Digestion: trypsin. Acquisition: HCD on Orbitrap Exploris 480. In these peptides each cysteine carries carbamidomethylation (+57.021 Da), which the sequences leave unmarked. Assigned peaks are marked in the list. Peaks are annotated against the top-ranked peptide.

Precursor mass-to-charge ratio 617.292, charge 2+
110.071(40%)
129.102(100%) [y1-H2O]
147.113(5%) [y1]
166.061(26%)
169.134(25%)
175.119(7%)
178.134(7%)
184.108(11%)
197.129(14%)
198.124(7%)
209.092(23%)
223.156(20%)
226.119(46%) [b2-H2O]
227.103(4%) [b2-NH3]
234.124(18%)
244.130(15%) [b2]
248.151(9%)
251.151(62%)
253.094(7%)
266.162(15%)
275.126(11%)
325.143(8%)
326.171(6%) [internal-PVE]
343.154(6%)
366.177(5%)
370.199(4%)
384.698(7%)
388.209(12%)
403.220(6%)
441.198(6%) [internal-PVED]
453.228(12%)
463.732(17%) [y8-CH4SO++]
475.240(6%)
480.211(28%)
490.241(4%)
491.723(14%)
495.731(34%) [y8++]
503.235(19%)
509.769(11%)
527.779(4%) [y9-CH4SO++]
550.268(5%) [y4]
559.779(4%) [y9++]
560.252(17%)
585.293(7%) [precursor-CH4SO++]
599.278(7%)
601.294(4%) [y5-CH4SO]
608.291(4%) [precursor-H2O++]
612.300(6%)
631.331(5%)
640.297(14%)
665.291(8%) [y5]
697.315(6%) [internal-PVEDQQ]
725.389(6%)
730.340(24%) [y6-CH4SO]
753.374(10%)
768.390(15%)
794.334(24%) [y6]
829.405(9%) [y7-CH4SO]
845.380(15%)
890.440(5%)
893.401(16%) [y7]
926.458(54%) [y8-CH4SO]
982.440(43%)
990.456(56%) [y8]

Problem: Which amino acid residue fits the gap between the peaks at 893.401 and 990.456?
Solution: The spacing of 97.055 matches proline (P), whose residue mass is 97.053.

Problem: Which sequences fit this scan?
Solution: DKPVEDQQM[+15.9949]K - 0.99

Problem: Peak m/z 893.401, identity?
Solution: m/z 893.401 is labelled y7, which refers to the last 7 residues (VEDQQMK), charge 1+.